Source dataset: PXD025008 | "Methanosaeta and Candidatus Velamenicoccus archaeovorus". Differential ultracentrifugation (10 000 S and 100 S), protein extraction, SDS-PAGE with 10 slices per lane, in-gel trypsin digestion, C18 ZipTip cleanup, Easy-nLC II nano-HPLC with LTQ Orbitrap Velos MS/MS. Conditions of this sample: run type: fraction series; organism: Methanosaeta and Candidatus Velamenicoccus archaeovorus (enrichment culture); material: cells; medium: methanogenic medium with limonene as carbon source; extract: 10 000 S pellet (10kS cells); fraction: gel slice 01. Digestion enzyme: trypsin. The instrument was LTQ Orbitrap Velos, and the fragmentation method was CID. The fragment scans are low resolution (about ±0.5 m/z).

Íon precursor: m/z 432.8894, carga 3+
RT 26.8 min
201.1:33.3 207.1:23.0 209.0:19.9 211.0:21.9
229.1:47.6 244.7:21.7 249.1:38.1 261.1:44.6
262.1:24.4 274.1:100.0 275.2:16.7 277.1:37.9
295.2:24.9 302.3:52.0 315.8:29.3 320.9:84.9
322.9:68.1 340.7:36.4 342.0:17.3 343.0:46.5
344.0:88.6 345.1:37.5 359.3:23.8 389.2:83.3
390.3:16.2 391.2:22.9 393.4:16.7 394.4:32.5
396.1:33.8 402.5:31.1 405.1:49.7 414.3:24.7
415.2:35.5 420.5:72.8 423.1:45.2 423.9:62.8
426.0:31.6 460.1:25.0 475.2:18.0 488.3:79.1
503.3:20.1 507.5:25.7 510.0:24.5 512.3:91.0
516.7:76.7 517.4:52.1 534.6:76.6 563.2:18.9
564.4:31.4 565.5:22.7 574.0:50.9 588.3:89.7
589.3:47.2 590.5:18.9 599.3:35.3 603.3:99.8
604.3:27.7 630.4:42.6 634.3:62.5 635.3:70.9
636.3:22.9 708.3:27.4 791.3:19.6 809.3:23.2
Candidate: VEGHGDITVDVR
Confidence in the match: confident, 99%
Mods: none
Theoretical neutral mass: 1295.6470 Da
Precursor mass error: -0.5 ppm
Share of listed intensity explained: 28%
Backbone bonds with an ion: 6 of 11
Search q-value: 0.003
Precursor neutral mass: 1295.646 Da
Order not shown by the fragments: G3-I7, V11-R12
Matched peaks:
- y2, 274.1
- b10^2+, 512.3
- y3, 389.2
- y4, 488.3
- y10^2+, 534.6
- b2, 229.1
- y5, 589.3
- y11^2+, 599.3
- a2, 201.1
- b7, 708.3
- y5^2+, 295.2
- b8, 809.3
- y4^2+, 244.7
- b10-18^2+, 503.3
- b8-18, 791.3
- y5 isotope, 590.5
- y3 isotope, 390.3